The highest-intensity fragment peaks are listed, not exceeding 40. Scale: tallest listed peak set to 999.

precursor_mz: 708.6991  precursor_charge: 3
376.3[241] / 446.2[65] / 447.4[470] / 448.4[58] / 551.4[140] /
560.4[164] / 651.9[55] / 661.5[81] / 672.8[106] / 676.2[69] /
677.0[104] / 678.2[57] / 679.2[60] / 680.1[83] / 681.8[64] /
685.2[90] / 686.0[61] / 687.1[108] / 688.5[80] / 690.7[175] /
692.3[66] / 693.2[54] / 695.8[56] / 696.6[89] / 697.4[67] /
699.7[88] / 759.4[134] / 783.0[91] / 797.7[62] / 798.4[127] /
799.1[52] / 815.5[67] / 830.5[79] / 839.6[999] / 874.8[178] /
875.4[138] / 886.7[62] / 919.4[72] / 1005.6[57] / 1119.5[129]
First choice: (tmt)-AAC(cam)NIC(cam)TVDSDQLAK(tmt) (very high)
Elemental formula: C82[13C]8H152N22[15N]2O30S2; Calculated monoisotopic mass: 2123.0757 Da; Mass error: -0.1 ppm; Backbone bonds with an ion: 8 of 14; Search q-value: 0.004; Protein: Lysosomal-trafficking regulator (Lyst, P97412); Taxon: Mus musculus
Assigned peaks: y1 (376.3); y2 (447.4); y3 (560.4); y4 (688.5); y7 (1005.6); b5 (759.4); b6 (919.4); b8 (1119.5); b10(2+) (661.5); b12(2+) (783.0); b13(2+) (839.6); b14(2+) (874.8); b8-18(2+) (551.4); b13-18(2+) (830.5); y2+i (448.4)

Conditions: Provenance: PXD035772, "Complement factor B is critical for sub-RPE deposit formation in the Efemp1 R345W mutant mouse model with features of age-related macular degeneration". The sample under study is from Mus musculus. The enzyme used for digestion was trypsin. Mass spectrometer: Orbitrap Fusion Lumos. Fragmentation method: CID. Low-resolution MS/MS; allow 0.5 m/z on fragment masses.